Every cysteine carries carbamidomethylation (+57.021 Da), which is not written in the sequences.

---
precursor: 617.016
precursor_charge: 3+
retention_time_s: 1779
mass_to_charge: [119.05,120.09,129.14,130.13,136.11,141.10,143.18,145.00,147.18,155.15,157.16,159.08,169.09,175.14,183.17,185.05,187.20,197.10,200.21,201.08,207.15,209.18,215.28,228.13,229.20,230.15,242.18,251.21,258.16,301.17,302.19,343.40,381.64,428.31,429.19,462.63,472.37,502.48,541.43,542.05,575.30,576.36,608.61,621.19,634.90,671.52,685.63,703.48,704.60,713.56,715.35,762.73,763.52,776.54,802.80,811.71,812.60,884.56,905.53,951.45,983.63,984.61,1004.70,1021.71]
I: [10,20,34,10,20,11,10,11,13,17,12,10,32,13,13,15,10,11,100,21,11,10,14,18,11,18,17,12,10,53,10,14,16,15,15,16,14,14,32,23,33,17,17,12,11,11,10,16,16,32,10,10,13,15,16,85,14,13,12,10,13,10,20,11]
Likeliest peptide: NIPVGTFVHNVELKPGK 0.99
Modified residues: none; Chemical formula: C85H137N23O23; Bonds covered: 8 of 16; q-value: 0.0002; Protein: Large ribosomal subunit protein uL2 (rplB, P57588)
Fragment assignments:
120.09 Imm-F
129.14 y1-H2O
147.18 y1
200.21 a2
215.28 y4++
228.13 b2
301.17 y3
541.43 y15+++
671.52 y6
713.56 y13++
811.71 y15++
884.56 y8
1021.71 y9

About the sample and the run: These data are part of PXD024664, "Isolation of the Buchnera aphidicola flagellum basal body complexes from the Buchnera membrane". Source species: Buchnera aphidicola str. APS (Acyrthosiphon pisum). Experimental condition: strain: APS (symbiont of Acyrthosiphon pisum); material: Buchnera cells isolated from pea aphids; host: Acyrthosiphon pisum line LSR1, 4th instar. Proteins were subjected to digestion with trypsin. MS used: Orbitrap Fusion. Expect fragment mass errors of up to 0.5 m/z.